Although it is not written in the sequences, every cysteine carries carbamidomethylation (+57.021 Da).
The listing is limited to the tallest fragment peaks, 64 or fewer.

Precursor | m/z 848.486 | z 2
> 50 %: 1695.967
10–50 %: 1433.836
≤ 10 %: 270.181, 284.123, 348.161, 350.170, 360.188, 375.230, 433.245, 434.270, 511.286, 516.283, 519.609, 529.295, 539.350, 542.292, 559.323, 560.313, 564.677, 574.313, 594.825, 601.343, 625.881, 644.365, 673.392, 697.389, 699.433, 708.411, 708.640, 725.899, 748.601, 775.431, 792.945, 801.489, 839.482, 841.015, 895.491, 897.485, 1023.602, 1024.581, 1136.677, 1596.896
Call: VYPSLLKPTPAPGEVK
Certainty: 99%
Modified residues: none; Calculated monoisotopic mass: 1694.9607 Da; Backbone bonds with an ion: 11 of 15; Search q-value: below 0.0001; Source protein: Molybdopterin-guanine dinucleotide biosynthesis protein A (CCNA_02098, A0A0H3C9I1); Location: 234-249; Species: Caulobacter vibrioides; Precursor neutral mass: 1694.957 Da; Cleavage: one end was not made by the enzyme; Order taken from the database: S4-L5, P8-T9, P10-A11, P12-G13
Assignments: 375.230 y3, 529.295 y5, 697.389 y7, 895.491 y9, 1023.602 y10, 1136.677 y11, 1433.836 y14, 1596.896 y15, 360.188 b3, 560.313 b5, 673.392 b6, 801.489 b7, 725.899 b14^2, 775.431 b15^2, 511.286 y5-H2O, 708.411 y14-H2O^2, 542.292 b5-H2O, 839.482 parent-H2O^2, 1695.967 parent, 284.123 PGE internal

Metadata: Organism: Caulobacter vibrioides NA1000. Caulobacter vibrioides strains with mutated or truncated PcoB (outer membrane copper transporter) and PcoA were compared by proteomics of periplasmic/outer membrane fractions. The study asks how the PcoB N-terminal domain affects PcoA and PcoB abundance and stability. The sample: strain: NA1000; medium: PYE. Enzymatic digestion was performed using trypsin. The mass spectrometer was timsTOF Pro.